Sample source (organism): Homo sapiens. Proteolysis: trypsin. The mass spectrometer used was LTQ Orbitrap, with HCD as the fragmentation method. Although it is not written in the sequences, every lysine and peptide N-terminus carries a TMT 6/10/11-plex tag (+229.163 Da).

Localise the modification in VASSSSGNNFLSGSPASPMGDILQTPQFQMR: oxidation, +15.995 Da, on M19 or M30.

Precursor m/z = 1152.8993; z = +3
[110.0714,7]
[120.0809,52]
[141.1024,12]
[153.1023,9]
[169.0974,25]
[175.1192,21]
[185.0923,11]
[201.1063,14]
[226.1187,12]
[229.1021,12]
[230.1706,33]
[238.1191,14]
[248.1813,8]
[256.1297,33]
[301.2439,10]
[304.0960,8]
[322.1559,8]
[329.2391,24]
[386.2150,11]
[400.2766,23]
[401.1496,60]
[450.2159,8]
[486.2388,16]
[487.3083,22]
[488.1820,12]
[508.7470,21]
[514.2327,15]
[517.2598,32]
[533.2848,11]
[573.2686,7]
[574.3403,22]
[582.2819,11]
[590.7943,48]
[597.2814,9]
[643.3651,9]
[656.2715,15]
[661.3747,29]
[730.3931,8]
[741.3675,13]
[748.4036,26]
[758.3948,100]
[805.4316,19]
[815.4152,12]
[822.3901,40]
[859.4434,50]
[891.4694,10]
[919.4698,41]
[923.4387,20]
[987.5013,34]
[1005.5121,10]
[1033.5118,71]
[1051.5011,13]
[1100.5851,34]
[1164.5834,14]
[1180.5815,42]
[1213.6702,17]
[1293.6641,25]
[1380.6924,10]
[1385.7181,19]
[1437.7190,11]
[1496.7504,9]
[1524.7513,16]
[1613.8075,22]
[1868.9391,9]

The site is M30, and the peptide is written VASSSSGNNFLSGSPASPMGDILQTPQFQM(+15.99)R. Judged by y_6 at 822.3901, y_7 at 923.4387 and y_9 at 1164.5834, the fit is to M30 and not to M19.

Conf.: confident
Assignments:
imm. F: 120.0809
PA-CO internal: 141.1024
PA internal: 169.0974
y_1: 175.1192
SP internal: 185.0923
PM-CO internal: 201.1063
PQ internal: 226.1187
PM internal: 229.1021
tag ion: 230.1706
SPA-H2O internal: 238.1191
SPA internal: 256.1297
a_1: 301.2439
MGD internal: 304.0960
y_2: 322.1559
b_1: 329.2391
y_3-CH4SO: 386.2150
b_2: 400.2766
PMGD internal: 401.1496
y_3: 450.2159
b_3: 487.3083
PMGDI internal: 514.2327
y_4-CH4SO: 533.2848
b_4: 574.3403
y_4: 597.2814
b_5-H2O: 643.3651
b_5: 661.3747
b_6-H2O: 730.3931
b_6: 748.4036
y_6-CH4SO: 758.3948
b_7: 805.4316
y_6: 822.3901
y_7-CH4SO: 859.4434
a_8: 891.4694
b_8: 919.4698
y_7: 923.4387
y_8-CH4SO: 987.5013
a_9: 1005.5121
b_9: 1033.5118
y_8: 1051.5011
y_9-CH4SO: 1100.5851
y_9: 1164.5834
b_10: 1180.5815
y_10-CH4SO: 1213.6702
b_11: 1293.6641
b_12: 1380.6924
y_12-CH4SO: 1385.7181
b_13: 1437.7190
a_14: 1496.7504
b_14: 1524.7513
y_14-CH4SO: 1613.8075
y_17-CH4SO: 1868.9391